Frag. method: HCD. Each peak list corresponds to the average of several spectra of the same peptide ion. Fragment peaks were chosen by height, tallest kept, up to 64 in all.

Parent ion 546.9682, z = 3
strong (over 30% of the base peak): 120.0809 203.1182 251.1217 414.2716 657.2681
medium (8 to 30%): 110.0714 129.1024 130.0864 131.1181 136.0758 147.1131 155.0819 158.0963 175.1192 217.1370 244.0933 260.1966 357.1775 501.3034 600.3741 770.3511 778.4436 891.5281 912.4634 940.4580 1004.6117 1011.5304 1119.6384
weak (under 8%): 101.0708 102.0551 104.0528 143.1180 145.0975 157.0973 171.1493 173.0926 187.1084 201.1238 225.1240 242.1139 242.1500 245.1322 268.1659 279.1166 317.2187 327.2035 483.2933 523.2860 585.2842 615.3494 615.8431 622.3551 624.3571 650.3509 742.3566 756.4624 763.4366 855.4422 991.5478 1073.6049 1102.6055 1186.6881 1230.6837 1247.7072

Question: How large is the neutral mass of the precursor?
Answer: 1637.883 Da, i.e. (m/z − 1.00728) × 3.

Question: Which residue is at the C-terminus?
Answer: Lysine, K.

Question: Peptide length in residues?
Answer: The peptide is 15 residues long.

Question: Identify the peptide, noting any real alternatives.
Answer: FMLQDLLGVVSPGLK with a sodium ion in place of a proton (+21.982 Da); the site is not settled
ID confidence: 99%

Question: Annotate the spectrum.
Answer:
  101.07 immonium Q
  104.05 immonium M
  120.08 immonium F
  129.10 y1-H2O
  130.09 y1-NH3
  147.11 y1
  155.08 internal PG
  157.10 internal GV
  187.11 internal VS
  217.14 internal ML-CO
  242.11 internal SPG
  242.15 y5-H2O++
  245.13 internal ML
  251.12 a2
  260.20 y2
  268.17 internal PGL
  279.12 b2
  317.22 y3
  414.27 y4
  483.29 y5-H2O
  501.30 y5
  600.37 y6
  615.35 y12-H2O++
  615.84 y12-NH3++
  624.36 y12++
  657.27 b5
  742.36 a6
  756.46 y8
  770.35 b6
  912.46 a8
  940.46 b8
  1102.61 y11-NH3
  1119.64 y11
  1247.71 y12

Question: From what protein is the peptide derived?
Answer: Peptide transporter CstA (cstA, P15078), residues 496 to 510.

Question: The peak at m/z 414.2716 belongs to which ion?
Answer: mz=414.2716; ion=y4; description=the last 4 residues (PGLK), charge 1+

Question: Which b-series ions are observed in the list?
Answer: b2, b5, b6 and b8.